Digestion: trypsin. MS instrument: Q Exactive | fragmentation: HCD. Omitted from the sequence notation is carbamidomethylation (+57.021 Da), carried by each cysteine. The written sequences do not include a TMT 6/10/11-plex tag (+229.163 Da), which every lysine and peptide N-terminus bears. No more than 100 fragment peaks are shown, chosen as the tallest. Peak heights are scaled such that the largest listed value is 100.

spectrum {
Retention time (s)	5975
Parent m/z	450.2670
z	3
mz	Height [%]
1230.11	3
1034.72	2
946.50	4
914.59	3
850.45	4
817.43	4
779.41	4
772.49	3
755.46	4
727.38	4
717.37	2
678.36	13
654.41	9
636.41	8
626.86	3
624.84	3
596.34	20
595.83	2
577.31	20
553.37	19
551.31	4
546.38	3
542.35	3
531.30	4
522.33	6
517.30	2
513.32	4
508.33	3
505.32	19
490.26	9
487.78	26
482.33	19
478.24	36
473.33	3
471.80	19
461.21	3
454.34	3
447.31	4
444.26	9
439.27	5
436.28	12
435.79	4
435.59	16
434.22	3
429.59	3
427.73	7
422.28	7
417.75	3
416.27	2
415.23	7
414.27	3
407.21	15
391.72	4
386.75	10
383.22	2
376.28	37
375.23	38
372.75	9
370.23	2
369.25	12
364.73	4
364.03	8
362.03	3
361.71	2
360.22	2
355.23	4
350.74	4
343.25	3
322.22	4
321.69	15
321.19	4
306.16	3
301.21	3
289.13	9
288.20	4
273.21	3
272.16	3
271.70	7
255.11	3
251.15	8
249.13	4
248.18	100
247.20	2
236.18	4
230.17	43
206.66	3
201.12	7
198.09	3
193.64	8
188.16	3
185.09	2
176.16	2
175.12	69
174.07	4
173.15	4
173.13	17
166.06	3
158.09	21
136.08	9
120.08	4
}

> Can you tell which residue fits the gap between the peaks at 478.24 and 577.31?
Gap 99.07: valine (V), residue mass 99.07.

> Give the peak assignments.
y1-NH3 at 158.09; y1 at 175.12; b1++ at 193.64; intact tag at 230.17; TVA internal at 272.16; y2-NH3 at 289.13; y2 at 306.16; b5++ at 386.75; y3 at 407.21; b6++ at 436.28; precursor-H2O+++ at 444.26; y4-NH3 at 461.21; b7++ at 471.80; y4 at 478.24; b2-NH3 at 482.33; b8-H2O++ at 513.32; b8++ at 522.33; b3-NH3 at 553.37; y5 at 577.31; b4-NH3 at 654.41; y6 at 678.36; b5-NH3 at 755.46; b5 at 772.49; y7 at 779.41; y8 at 850.45; y9-NH3 at 946.50

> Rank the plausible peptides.
RLATTVATMR, 99%

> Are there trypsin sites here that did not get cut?
1 skipped, after R1.